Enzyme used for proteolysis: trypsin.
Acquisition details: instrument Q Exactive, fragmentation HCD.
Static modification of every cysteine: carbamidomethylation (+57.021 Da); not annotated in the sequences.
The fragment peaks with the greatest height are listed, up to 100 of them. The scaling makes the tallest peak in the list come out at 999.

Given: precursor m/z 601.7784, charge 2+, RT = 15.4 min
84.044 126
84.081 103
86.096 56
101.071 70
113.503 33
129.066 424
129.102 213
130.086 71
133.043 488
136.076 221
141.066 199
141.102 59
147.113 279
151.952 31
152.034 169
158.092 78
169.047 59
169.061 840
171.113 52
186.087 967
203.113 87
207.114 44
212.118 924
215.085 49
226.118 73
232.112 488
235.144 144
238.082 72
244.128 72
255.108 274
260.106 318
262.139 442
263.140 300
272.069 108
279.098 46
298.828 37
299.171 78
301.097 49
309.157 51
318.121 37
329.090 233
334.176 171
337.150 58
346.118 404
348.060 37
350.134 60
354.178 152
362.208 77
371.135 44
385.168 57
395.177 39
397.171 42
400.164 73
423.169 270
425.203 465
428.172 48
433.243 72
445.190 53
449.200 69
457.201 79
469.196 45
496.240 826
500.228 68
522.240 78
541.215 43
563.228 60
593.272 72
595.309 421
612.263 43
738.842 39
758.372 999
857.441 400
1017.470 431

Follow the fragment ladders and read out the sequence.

The precursor at m/z 601.7784, charge 2+, has a neutral mass of 1201.542 Da.

Here is the y series, read from the C-terminus and starting from water plus a proton (19.018):
y1 147.113: +128.095 = K
y2 262.139: +115.026 = D
y3 425.203: +163.064 = Y
y4 496.240: +71.037 = A
y5 595.309: +99.069 = V
y6 758.372: +163.063 = Y
y7 857.441: +99.069 = V
y8 1017.470: +160.029 = C(+57.02)
The gap from the last y ion to the whole peptide (MH+) is 185.08, which corresponds to a gap that may be A + N, or G + Q (this step gives no order)

Here is the b series, read from the N-terminus and starting from a proton (1.007):
b2 186.087: +185.080 = a gap that may be A + N, or G + Q (this step gives no order)
b3 346.118: +160.031 = C(+57.02)
b4 445.190: +99.072 = V

Sequence with mass gaps: [185.080 Da]CVYVAYDK.

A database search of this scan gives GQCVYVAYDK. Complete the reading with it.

- GQ: calculated 185.080, observed 185.080
The peptide's calculated mass is 1201.544 Da.

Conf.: very high, 99%
Peak labels: 758.372 -> y6, 186.087 -> b2, 169.061 -> b2-NH3, 496.240 -> y4, 133.043 -> immonium C(cam), 232.112 -> int CV-CO, 425.203 -> y3, 262.139 -> y2, 1017.470 -> y8, 595.309 -> y5, 346.118 -> b3, 857.441 -> y7, 260.106 -> int CV, 263.140 -> int VY, 147.113 -> y1, 423.169 -> int CVY, 329.090 -> b3-NH3, 136.076 -> immonium Y, 129.102 -> y1-H2O, 334.176 -> int YVA, 235.144 -> int VY-CO, 84.044 -> immonium Q-NH3, 84.081 -> immonium K-NH3, 522.240 -> int CVYV, 158.092 -> a2, 362.208 -> int VYV, 244.128 -> y2-H2O, 433.243 -> int VYVA, 130.086 -> y1-NH3, 101.071 -> immonium Q, 449.200 -> int VAYD, 350.134 -> int AYD, 445.190 -> b4, 171.113 -> int VA, 279.098 -> int YD, 318.121 -> a3